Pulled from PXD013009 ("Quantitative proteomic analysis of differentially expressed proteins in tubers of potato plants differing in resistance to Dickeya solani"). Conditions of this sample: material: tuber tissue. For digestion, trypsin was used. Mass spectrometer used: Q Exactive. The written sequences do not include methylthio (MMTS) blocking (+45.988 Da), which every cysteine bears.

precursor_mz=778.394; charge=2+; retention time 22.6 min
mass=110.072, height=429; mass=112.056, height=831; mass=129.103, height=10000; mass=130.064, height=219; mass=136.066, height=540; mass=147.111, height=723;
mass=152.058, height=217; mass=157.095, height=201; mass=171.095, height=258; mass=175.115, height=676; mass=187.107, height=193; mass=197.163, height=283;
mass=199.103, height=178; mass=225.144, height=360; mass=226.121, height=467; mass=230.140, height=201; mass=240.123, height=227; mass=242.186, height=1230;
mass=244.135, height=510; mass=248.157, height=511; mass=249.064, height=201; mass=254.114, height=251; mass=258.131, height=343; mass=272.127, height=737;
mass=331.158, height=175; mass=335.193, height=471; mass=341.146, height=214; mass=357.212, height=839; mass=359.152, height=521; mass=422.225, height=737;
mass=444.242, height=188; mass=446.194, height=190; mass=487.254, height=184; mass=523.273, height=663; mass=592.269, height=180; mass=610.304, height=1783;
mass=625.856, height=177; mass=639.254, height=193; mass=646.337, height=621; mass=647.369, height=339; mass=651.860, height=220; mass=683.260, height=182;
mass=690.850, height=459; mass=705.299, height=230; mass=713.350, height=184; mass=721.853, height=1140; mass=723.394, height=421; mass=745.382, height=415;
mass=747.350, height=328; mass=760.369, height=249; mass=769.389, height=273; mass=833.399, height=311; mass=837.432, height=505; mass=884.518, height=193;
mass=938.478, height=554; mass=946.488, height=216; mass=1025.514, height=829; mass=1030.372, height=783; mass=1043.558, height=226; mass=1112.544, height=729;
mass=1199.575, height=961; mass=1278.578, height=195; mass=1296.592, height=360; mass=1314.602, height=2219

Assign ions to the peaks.
y1 +K 147.111
y3 +ST 335.193
y4 +S 422.225
y5 +T 523.273
y6 +S 610.304
y7 +I 723.394
y8 +N 837.432
y9 +T 938.478
y10 +S 1025.514
y11 +S 1112.544
y12 +S 1199.575
y13 +D 1314.602
y14++ +K 721.853
b2 +LK 242.186
b3 +D 357.212
b4 +S 444.242
b8 833.399
b9 +I 946.488
y1-H2O 129.103
y13-H2O 1296.592
p-H2O++ 769.389

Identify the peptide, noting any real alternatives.
LKDSSSTNISTSSTK
Confidence: 99%

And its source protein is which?
1,4-alpha-glucan branching enzyme (M1AM70), residues 809 to 823; the same sequence is also encoded elsewhere (other genes: 1).

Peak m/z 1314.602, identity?
You are looking at y13 at m/z 1314.602, which corresponds to the last 13 residues (DSSSTNISTSSTK), charge 1+.

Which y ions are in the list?
y1, y3, y4, y5, y6, y7, y8, y9, y10, y11, y12, y13 and y14.